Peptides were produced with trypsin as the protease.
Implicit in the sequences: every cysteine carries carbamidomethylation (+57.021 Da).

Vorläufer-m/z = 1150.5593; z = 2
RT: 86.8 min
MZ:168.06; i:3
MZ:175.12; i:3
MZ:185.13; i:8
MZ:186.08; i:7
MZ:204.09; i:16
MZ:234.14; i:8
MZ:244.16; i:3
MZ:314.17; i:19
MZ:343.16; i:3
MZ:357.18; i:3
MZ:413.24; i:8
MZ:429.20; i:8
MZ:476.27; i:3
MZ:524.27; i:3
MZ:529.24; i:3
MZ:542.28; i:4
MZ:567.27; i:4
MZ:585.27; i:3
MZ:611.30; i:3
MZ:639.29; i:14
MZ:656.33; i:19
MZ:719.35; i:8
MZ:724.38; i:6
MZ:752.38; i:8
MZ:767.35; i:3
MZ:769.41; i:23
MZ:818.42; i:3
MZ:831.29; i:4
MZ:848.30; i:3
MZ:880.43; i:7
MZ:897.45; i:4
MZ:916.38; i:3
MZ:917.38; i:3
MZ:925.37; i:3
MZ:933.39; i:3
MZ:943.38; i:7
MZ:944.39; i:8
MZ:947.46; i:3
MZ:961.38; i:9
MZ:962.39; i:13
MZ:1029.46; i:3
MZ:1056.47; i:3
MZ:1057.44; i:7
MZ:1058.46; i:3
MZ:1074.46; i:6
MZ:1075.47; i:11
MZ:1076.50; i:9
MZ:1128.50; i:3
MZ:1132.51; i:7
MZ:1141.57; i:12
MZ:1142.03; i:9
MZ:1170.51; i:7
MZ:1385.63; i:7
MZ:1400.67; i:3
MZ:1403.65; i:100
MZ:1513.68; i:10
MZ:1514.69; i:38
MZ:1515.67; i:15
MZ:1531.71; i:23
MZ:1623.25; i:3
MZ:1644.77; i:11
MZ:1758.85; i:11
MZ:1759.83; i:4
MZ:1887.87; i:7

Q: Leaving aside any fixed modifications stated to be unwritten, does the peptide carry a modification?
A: Modifications to report: none.

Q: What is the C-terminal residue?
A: Lysine, written K.

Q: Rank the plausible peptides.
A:
* IAEVENIQPTEEEVNEEISK: secure, 99%

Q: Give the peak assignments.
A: [(234.14, "y2"), (476.27, "y4"), (719.35, "y6"), (818.42, "y7"), (947.46, "y8"), (1076.50, "y9"), (1403.65, "y12"), (1531.71, "y13"), (1644.77, "y14"), (1758.85, "y15"), (1887.87, "y16"), (185.13, "b2"), (314.17, "b3"), (413.24, "b4"), (542.28, "b5"), (656.33, "b6"), (769.41, "b7"), (897.45, "b8"), (1385.63, "y12-H2O"), (1513.68, "y13-H2O"), (1514.69, "y13-NH3"), (524.27, "b5-H2O"), (639.29, "b6-NH3"), (752.38, "b7-NH3"), (880.43, "b8-NH3"), (1141.57, "prec-H2O++"), (1142.03, "prec-NH3++"), (343.16, "int(VEN)"), (357.18, "int(ENI)"), (429.20, "int(AEVE)")]